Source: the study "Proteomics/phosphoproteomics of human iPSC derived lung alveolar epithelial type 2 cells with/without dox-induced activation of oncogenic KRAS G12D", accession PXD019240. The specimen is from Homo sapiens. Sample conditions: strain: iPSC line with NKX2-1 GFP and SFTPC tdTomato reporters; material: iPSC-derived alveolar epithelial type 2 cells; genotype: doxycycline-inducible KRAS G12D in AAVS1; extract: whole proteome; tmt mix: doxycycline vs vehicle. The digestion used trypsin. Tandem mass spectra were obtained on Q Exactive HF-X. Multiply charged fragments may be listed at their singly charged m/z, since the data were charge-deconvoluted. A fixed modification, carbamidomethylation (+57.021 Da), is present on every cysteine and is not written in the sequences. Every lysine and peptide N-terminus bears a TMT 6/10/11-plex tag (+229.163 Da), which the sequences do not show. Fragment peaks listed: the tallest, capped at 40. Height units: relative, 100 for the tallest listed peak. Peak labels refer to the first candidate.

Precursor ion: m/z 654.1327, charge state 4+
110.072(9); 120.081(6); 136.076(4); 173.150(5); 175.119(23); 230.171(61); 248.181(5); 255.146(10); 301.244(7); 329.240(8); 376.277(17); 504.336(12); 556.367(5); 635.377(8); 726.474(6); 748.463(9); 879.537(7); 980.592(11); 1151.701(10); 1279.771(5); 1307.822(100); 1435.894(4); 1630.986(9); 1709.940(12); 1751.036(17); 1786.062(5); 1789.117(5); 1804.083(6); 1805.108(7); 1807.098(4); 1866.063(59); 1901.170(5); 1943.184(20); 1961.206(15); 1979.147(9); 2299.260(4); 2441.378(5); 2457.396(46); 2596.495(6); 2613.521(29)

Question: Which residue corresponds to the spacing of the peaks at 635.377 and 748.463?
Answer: The spacing comes out at 113.086. That corresponds to leucine or isoleucine (L/I), residue mass 113.084.

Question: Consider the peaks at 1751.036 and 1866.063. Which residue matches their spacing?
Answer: The difference is 115.027, which corresponds to aspartate (D), residue mass 115.027.

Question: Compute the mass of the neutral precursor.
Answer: Applying (m/z − 1.00728) × 4 yields 2612.502 Da.

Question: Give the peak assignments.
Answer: tag ion at 230.171 | b10 at 1866.063 | parent at 2613.521 | y1 at 376.277 | b9 at 1751.036 | y2 at 504.336 | b11 at 1979.147 | y4 at 748.463 | y3 at 635.377 | b3 at 879.537 | immonium Y at 136.076 | b6 at 1435.894

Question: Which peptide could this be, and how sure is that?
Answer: {"YKEAQKISDDLMQK": "99%"}

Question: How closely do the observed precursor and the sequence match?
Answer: Referenced to the computed m/z of 654.1328, the error is -0.1 ppm.

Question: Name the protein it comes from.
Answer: 26S proteasome non-ATPase regulatory subunit 3 (PSMD3, O43242), residues 181 to 194.

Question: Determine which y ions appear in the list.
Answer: y1, y2, y3 and y4.

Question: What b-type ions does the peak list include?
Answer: b3, b6, b9, b10 and b11.